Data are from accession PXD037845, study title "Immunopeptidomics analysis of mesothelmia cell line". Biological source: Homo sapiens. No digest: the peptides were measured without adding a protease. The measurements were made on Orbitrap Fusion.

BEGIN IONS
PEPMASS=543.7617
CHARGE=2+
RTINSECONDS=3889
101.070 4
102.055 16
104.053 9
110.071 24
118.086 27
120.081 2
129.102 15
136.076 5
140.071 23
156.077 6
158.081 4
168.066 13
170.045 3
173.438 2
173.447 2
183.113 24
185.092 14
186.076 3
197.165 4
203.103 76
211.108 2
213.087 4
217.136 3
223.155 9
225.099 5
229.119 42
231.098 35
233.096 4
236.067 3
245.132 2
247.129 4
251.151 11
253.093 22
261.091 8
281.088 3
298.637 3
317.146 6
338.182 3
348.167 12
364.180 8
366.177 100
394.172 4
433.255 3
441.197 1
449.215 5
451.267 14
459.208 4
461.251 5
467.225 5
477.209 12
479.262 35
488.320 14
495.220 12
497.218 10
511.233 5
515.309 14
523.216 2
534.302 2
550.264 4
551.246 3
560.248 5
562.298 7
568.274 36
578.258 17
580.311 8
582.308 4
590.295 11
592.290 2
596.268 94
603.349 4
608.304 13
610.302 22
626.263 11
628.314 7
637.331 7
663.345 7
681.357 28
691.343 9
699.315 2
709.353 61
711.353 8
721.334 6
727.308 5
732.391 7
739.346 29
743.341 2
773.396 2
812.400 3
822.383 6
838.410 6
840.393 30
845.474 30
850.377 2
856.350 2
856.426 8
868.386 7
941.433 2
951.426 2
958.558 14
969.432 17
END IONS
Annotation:
118.09 → y1
247.13 → y2
628.31 → y5
743.34 → y6
856.43 → y7
231.10 → b2
459.21 → b4
596.27 → b5
298.64 → b5²⁺
709.35 → b6
840.39 → b7
969.43 → b8
229.12 → y2-H2O
610.30 → y5-H2O
838.41 → y7-H2O
213.09 → b2-H2O
441.20 → b4-H2O
578.26 → b5-H2O
691.34 → b6-H2O
822.38 → b7-H2O
951.43 → b8-H2O
203.10 → a2
568.27 → a5
681.36 → a6
812.40 → a7
217.14 → int(IM-CO)
223.16 → int(HI-CO)
225.10 → int(DH-CO)
233.10 → int(ME-CO)
245.13 → int(IM)
251.15 → int(HI)
253.09 → int(DH)
261.09 → int(ME)
366.18 → int(LDH)
479.26 → int(LDHI)
495.22 → int(ELDH)
497.22 → int(DHIM)
511.23 → int(HIME)
102.06 → immonium E
104.05 → immonium M
110.07 → immonium H
Proposed sequence: TELDHIMEV [confident, 99%]
Chemical formula: C46H75N11O17S
Theoretical neutral mass: 1085.5063 Da
Precursor mass error: +2.3 ppm
Explained intensity: 65%
Cleavages seen: 7 of 8
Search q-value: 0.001
Stretches of unproven order: T1-E2